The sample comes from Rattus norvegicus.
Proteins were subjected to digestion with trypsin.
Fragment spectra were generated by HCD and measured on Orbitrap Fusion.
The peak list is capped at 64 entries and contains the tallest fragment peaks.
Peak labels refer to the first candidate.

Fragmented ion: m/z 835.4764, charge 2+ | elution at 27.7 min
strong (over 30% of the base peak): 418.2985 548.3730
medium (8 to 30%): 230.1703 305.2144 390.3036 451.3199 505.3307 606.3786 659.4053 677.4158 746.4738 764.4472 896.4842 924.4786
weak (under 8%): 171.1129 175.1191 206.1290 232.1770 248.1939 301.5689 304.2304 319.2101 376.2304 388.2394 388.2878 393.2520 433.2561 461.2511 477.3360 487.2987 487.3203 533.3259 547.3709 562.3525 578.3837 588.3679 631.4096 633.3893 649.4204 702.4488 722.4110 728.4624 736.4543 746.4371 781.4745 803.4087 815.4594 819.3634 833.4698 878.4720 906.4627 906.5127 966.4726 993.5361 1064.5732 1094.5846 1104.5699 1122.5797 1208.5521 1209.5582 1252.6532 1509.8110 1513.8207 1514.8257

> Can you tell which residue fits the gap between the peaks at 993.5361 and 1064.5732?
Observed 71.0371, residue mass 71.0371, matched to alanine (A).

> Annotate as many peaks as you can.
mz,ion
305.2144,intact tag
390.3036,a1
418.2985,b1
451.3199,y1
477.3360,a2
487.3203,b2-H2O
505.3307,b2
548.3730,y2
578.3837,a3
588.3679,b3-H2O
606.3786,b3
631.4096,y3-H2O
649.4204,y3
659.4053,b4-H2O
677.4158,b4
728.4624,y4-H2O
736.4543,a5
746.4371,b5-H2O
746.4738,y4
764.4472,b5
896.4842,a6
906.4627,b6-H2O
906.5127,y5
924.4786,b6
993.5361,y6
1064.5732,y7
1094.5846,a8
1104.5699,b8-H2O
1122.5797,b8
1252.6532,y9

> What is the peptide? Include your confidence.
[+304.2071]-LSTASC[+57.0215]PTPK[+304.2071]
Estimated confidence: 99%